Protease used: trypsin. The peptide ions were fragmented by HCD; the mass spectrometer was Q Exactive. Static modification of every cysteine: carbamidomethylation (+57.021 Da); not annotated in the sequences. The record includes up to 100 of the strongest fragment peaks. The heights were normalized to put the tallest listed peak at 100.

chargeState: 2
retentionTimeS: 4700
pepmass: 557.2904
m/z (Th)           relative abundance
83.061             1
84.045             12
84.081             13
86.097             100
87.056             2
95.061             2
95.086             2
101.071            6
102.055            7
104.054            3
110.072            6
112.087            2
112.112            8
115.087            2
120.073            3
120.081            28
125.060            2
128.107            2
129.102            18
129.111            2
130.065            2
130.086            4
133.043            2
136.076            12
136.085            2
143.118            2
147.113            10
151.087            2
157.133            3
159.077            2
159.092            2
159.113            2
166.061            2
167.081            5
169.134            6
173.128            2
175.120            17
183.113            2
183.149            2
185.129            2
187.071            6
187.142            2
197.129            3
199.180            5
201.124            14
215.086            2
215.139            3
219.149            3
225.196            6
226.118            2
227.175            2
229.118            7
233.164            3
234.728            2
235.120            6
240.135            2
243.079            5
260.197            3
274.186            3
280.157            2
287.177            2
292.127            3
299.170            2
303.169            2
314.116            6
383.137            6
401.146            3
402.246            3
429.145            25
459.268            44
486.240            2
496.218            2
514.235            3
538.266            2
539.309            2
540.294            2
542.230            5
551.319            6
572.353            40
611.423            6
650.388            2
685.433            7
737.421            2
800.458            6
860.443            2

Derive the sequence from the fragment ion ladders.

Since the precursor at m/z 557.2904 has charge 2+, its neutral mass is 1112.566 Da.

y series | from C-terminus | start H2O + H+ (19.018):
y1 175.120: +156.102 = R
y2 274.186: +99.066 = V
y3 402.246: +128.060 = Q
y4 459.268: +57.022 = G
y5 572.353: +113.085 = L/I
y6 685.433: +113.080 = L/I
y7 800.458: +115.025 = D
Beyond the last y ion, up to the whole peptide (MH+): 313.12 = an unread stretch

b ions, from the N-terminus, starting at a proton (1.007):
b? 243.079: +242.072 = an unread stretch
b? 314.116: +71.037 = A
b? 429.145: +115.029 = D
b? 542.230: +113.085 = L/I

These steps get as far as [gap 242.072]ADLLGQVR, leaving the gaps open. Leu and Ile weigh the same, so both are written L.

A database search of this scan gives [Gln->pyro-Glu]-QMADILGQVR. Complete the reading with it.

Gap 242.072 -> [Gln->pyro-Glu]-QM (242.073)
Peptide mass: 1112.565 Da (calculated).

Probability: 0.99
Annotated peaks: immonium L/I 86.097 | y(4) 459.268 | y(5) 572.353 | b(4) 429.145 | y(1) 175.120 | internal DI-CO 201.124 | a(1) 84.045 | y(6) 685.433 | internal DI 229.118 | b(3) 314.116 | internal AD 187.071 | immonium Q 101.071 | y(7) 800.458 | b(5) 542.230 | b(2) 243.079 | internal IL-CO 199.180 | y(2) 274.186 | y(3) 402.246 | a(4) 401.146 | immonium M 104.054 | a(5) 514.235 | immonium R-NH3 112.087 | internal LGQ 299.170 | a(2) 215.086 | internal IL 227.175 | internal AD-CO 159.077